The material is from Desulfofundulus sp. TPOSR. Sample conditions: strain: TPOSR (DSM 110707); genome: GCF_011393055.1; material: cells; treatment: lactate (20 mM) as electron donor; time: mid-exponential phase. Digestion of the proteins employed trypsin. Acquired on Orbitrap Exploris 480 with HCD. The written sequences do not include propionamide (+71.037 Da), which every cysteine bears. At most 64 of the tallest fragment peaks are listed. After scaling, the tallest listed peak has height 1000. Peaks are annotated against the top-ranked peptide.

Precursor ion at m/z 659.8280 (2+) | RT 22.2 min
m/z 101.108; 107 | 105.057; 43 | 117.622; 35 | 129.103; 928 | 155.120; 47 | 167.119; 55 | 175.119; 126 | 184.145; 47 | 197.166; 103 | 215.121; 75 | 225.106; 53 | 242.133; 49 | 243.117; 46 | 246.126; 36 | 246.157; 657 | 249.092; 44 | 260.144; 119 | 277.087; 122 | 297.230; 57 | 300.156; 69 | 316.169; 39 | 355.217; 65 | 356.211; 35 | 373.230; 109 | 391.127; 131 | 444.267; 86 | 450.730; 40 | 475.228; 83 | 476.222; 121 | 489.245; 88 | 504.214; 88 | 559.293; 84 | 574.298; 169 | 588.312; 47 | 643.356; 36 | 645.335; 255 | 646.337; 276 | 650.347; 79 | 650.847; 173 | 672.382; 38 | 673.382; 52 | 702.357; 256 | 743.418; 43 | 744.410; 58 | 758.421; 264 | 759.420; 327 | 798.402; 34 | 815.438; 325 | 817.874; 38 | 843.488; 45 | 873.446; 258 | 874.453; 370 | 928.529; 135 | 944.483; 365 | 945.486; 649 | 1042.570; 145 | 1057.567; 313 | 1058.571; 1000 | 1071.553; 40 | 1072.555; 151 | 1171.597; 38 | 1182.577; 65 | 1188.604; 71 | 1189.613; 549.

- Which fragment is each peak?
  175.119	y1
246.157	y2
249.092	a2
277.087	b2
391.127	b3
476.222	a4
489.245	y4
504.214	b4
588.312	y5
702.357	y6
815.438	y7
928.529	y8
1042.570	y9

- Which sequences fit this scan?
  M[Oxidation]ENIINVENAR 99%
Another precursor seems to contribute: KMLADLAVNDAR, charge 2, m/z 658.86; its peaks: b2 260.144, b3 373.230, b4 444.267, y4 475.228, b5 559.293, y5 574.298, y6 645.335, b6 672.382, b7 743.418, y7 758.421, y8 873.446, y9 944.483, y10 1057.567, b10 1071.553, y11 1188.604